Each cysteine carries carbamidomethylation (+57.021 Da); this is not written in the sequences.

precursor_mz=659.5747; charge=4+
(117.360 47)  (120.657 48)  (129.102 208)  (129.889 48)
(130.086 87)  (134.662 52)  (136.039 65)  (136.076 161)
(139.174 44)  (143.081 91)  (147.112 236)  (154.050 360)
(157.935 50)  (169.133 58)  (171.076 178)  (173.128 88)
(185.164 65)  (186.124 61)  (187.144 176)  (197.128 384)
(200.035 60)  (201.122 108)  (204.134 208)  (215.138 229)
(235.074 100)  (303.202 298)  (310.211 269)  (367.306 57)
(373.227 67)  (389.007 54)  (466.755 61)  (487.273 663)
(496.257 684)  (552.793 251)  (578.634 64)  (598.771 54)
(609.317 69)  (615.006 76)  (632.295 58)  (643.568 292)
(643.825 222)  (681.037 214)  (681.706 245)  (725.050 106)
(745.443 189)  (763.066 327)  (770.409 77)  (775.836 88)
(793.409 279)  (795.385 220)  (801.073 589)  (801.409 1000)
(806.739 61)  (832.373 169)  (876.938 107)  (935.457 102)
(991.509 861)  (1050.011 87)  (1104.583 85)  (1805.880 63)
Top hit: SM(ox)DNMTVRVPETVADARQSIDVGK
Assignment confidence: more likely than not
Could also be: SMDNM(ox)TVRVPETVADARQSIDVGK, less likely
Localization is not certain.
Protein's organism: Homo sapiens; Measured neutral mass: 2634.270 Da
Ion assignments for the leading candidate:
y_22+++ 13C 801.409
y_9++ 487.273
y_22+++ 801.073
y_3+ 303.202
y_15++ 793.409
y_1+ 147.112
y_19+++ 681.037
y_2+ 204.134
y_1-H2O+ 129.102
b_2-CH4SO+ 171.076
b_2+ 235.074
y_1-NH3+ 130.086
y_2-H2O+ 186.124

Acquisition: Sample from Homo sapiens. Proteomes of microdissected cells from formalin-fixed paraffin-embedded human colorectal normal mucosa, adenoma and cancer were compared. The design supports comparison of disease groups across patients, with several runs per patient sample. The sample: material: colorectal tissue, microdissected cells (FFPE); clinical group: normal mucosa. The peptides result from digestion with trypsin. Precursor fragmentation: HCD.